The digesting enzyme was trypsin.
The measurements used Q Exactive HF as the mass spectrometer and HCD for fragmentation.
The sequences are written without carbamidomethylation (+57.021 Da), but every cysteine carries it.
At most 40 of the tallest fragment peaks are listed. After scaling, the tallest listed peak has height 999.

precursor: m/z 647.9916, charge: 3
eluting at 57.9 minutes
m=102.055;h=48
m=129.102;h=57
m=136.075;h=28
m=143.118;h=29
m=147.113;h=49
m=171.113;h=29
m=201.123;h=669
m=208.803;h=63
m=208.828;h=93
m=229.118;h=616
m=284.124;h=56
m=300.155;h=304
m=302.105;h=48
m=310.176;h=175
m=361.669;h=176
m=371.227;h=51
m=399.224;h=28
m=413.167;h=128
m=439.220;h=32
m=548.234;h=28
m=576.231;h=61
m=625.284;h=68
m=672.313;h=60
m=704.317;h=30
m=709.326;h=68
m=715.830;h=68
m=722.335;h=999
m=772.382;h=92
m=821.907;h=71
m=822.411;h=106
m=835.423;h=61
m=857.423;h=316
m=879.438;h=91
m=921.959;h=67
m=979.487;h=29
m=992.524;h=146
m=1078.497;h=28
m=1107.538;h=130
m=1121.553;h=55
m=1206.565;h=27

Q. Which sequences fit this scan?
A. VEAVLSHQDQIPGEEYK
Confidence: secure, 99%

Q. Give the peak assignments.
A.
- y6, 722.335
- a2, 201.123
- b2, 229.118
- y15²⁺, 857.423
- b3, 300.155
- y6²⁺, 361.669
- y2, 310.176
- b10, 1107.538
- int PGEE, 413.167
- y14²⁺ iso1, 822.411
- y13²⁺, 772.382
- y14²⁺, 821.907
- y5, 625.284
- y12²⁺, 715.830
- y16²⁺, 921.959
- y7, 835.423
- int PGEEY, 576.231
- y11²⁺, 672.313
- y1-H2O, 129.102
- int PGE, 284.124
- a4, 371.227
- y1, 147.113
- E immonium, 102.055
- y3, 439.220
- y6-H2O, 704.317
- int AV, 171.113
- int AV-CO, 143.118
- b9, 979.487
- b4, 399.224
- y9, 1078.497
- Y immonium, 136.075
- y10, 1206.565